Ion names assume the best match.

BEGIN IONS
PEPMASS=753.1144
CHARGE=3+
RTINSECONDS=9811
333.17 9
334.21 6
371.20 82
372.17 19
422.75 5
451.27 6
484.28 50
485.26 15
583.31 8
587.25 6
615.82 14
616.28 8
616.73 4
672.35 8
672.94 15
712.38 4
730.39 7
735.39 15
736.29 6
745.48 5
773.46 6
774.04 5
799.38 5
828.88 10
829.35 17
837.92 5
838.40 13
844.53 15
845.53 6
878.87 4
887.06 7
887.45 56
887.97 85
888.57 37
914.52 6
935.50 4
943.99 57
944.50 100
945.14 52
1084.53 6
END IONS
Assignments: {"371.20": "y3+", "484.28": "y4+", "583.31": "y5+", "712.38": "y6+", "799.38": "y7+", "914.52": "y8+", "1084.53": "y10+", "745.48": "b4+", "844.53": "b5+", "615.82": "b9++", "672.35": "b10++", "773.46": "b12++", "838.40": "b13++", "887.97": "b14++", "944.50": "b15++", "828.88": "b13-H2O++", "372.17": "y3+ M+1", "485.26": "y4+ M+1", "845.53": "b5+ M+1"}
Call: (tmtpro)-TLLLVSELGLDSEVLPVR
Conf.: firm, 99%
Could also be: none in contention
PTMs: a TMTpro tag on the N-terminus; Theoretical neutral mass: 2256.3265 Da; Matched intensity: 58%; Bonds covered: 10 of 17; Protein match: Protoporphyrinogen oxidase (PPOX, P50336); Position in protein: 71-88; Precursor neutral mass: 2256.321 Da; Order taken from the database: T1-L4, S6-L8, P16-R18

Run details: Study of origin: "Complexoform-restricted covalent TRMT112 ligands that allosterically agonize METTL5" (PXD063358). Sample species: Homo sapiens. Chemical proteomic (activity-based protein profiling) study of bicyclopyrrolidine acrylamide stereoprobes to find proteins they engage stereoselectively in human cancer cells, leading to a TRMT112 ligand that acts only in the METTL5 complex. These runs are fractions of one TMT multiplex from protein-directed ABPP in Ramos cells pretreated with non-alkyne competitors or DMSO and then with stereomatched alkyne probes. Proteins were proteolysed with trypsin. The technique used to fragment the peptides was CID. Low-resolution MS/MS; allow 0.5 m/z on fragment masses.